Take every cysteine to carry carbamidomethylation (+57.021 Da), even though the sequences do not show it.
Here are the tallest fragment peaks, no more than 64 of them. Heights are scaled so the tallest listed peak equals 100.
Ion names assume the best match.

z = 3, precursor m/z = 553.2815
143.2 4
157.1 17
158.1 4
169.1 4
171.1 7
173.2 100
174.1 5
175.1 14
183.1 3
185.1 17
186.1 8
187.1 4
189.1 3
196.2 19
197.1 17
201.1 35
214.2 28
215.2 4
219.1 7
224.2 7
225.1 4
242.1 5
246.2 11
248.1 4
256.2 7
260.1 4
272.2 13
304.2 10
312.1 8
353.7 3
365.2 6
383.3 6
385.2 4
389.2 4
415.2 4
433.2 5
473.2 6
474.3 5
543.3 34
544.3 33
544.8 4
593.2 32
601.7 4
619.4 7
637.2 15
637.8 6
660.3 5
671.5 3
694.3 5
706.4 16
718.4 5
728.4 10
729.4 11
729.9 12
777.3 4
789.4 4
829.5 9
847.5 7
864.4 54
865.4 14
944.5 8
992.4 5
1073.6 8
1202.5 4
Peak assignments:
- y1, 175.1
- y2, 246.2
- y5, 543.3
- y6, 671.5
- y7, 728.4
- y9, 944.5
- y10, 1073.6
- y11, 1202.5
- y12 2+, 637.2
- y14 2+, 729.4
- b2, 201.1
- b3, 272.2
- b4, 385.2
- y1-H2O, 157.1
- b2-H2O, 183.1
- a2, 173.2
- y8 or b8, 829.5
Sequence: TVALAEEDTGKPAEAR (confidence 99%)
Formula: C69H116N20O27; Precursor mass error: -5.5 ppm; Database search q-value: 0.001; Termini: one end was not made by the enzyme; Stretches of unproven order: T1-V2, D8-T9, P12-E14

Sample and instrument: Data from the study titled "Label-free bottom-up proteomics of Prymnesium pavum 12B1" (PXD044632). The analysed material came from Prymnesium parvum. Experimental condition: strain: 12B1; material: lyophilized cell pellet; extract: tryptic peptides (urea/SDS lysate). Proteolysis was carried out with trypsin. Measured on Orbitrap Fusion (HCD). MS2 resolution: low (0.5 m/z tolerance).